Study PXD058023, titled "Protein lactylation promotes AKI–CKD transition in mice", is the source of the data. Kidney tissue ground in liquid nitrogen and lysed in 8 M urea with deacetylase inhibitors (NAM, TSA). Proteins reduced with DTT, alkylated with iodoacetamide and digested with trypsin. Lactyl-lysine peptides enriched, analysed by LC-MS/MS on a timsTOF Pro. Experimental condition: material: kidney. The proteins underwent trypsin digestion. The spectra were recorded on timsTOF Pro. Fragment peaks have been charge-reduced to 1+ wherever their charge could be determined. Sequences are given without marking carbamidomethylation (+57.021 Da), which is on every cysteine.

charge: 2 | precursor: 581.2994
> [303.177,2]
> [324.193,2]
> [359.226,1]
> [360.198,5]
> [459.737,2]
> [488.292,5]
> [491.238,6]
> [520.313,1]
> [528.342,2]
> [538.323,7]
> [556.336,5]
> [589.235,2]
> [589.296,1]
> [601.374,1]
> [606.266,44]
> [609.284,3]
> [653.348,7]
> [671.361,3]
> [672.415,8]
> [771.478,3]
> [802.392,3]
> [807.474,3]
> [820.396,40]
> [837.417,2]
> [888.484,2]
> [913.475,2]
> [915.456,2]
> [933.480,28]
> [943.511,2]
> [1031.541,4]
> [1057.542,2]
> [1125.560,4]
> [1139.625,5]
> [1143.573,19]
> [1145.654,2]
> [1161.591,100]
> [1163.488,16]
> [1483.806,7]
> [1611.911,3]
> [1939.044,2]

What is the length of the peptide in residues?
The peptide is 9 residues long.

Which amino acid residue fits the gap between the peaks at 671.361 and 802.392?
The separation is 131.031, consistent with methionine (M) at residue mass 131.040.

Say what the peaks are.
y2 at 303.177; b3-H2O at 324.193; y3 at 360.198; y4 at 491.238; a4 at 528.342; b4-H2O at 538.323; b4 at 556.336; y5-NH3 at 589.235; y5 at 606.266; b5-H2O at 653.348; b5 at 671.361; b6 at 802.392; y6 at 820.396; y7 at 933.480; precursor at 1161.591

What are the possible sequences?
EVLK[hydroxyisobutyryl]DMGQR [probable, 90%]

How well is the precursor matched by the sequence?
The calculated m/z is 581.3003, so the error is -1.5 ppm.